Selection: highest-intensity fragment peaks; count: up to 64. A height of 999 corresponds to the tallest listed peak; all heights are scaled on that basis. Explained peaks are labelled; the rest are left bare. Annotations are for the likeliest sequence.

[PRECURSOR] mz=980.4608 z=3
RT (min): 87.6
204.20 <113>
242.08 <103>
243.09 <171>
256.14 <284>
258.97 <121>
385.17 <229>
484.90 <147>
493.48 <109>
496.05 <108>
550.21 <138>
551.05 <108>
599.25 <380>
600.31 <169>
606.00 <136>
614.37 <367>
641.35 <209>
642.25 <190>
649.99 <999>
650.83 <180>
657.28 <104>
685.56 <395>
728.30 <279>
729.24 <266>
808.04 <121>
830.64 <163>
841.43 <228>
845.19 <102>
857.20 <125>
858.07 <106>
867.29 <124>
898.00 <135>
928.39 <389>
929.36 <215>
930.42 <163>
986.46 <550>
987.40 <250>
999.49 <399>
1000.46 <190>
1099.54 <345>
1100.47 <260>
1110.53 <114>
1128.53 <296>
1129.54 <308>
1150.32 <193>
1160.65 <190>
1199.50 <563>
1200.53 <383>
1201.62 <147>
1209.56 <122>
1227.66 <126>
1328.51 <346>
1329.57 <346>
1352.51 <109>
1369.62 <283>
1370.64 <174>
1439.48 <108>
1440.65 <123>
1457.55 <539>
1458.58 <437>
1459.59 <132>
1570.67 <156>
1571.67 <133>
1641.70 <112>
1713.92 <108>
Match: unassigned
Measured neutral mass: 2938.361 Da

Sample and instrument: The sample was sourced from Homo sapiens. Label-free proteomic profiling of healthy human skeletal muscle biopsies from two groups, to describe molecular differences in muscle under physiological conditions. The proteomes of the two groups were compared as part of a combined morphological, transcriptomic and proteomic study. Sample details: material: skeletal muscle biopsy; clinical group: healthy (no neuromuscular disorder); extract: whole tissue protein lysate, tryptic digest. Proteins were cut into peptides with trypsin. Instrument: Orbitrap Fusion Lumos, HCD. Low-resolution MS/MS; allow 0.5 m/z on fragment masses.